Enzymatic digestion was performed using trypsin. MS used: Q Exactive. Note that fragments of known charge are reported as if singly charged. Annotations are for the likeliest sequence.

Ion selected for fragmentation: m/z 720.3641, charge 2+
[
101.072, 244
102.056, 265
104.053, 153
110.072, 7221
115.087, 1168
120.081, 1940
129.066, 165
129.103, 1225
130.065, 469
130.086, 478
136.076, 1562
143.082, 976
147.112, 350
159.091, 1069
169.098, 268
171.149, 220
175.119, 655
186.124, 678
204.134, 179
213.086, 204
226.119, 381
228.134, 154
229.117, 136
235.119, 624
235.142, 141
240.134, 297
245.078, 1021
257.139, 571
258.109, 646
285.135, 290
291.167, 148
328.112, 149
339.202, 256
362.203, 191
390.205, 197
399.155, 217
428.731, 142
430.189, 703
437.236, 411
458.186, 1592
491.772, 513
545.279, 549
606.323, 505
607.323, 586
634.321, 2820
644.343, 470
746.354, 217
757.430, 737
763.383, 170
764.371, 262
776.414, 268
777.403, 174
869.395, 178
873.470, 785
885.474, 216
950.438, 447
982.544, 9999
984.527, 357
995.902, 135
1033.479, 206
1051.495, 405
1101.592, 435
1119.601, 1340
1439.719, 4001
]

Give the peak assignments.
175.119	y1
545.279	y6
644.343	y7
757.430	y8
982.544	y10
491.772	y10++
1119.601	y11
458.186	b3
430.189	a3
1439.719	p
129.066	int(AG)
226.119	int(PQ)
228.134	int(VAG)
235.119	int(HP)
257.139	int(FH-CO)
285.135	int(FH)
339.202	int(PQL)
101.072	imm. Q
104.053	imm. M
110.072	imm. H
120.081	imm. F

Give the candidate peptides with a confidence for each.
{"(+42.01)-MFHPQLVAGGANR": "firm"}

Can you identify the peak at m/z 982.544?
At m/z 982.544 the ion is y10, which denotes the last 10 residues (PQLVAGGANR), charge 1+.